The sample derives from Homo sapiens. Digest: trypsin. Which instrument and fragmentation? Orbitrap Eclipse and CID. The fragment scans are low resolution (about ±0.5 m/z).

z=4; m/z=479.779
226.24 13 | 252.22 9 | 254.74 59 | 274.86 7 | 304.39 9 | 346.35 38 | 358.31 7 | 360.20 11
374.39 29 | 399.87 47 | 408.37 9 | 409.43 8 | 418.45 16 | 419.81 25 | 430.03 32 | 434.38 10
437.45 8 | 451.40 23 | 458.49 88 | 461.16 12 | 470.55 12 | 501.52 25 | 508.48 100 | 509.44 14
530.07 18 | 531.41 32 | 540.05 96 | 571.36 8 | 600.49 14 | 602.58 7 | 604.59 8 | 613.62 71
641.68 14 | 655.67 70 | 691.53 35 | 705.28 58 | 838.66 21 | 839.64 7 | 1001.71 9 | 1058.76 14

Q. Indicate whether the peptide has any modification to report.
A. Yes. Modification list: a TMTpro tag on the N-terminus, carbamidomethylation on C3 and a TMTpro tag on K12.

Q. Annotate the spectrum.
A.
ion	m/z
y(1) +K(+304.21)	451.40
y(1)++	226.24
y(2) +G	508.48
y(2)++	254.74
y(3)++ +V	304.39
y(6)++ +PPG	430.03
y(7)++ +G	458.49
y(8)++ +Y	540.05
y(9)++ +F	613.62
b(1) +(+304.21)-I	418.45
b(2) +L	531.41
b(3) +C(+57.02)	691.53
b(3)++	346.35
b(4) +F	838.66
b(5) +Y	1001.71
b(5)++	501.52
b(6) +G	1058.76
b(6)++	530.07
b(9)++ +PPG	655.67
b(10)++ +V	705.28
y(1)-NH3	434.38
y(9)-H2O++	604.59
y(2) M+1	509.44
b(4) M+1	839.64

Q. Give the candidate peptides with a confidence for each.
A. (+304.21)-ILC(+57.02)FYGPPGVGK(+304.21) (0.99)

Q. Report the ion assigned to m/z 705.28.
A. m/z 705.28 represents b(10)++, namely the first 10 residues (ILCFYGPPGV), charge 2+.

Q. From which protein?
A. Lon protease homolog, mitochondrial (LONP1, P36776), residues 518 to 529.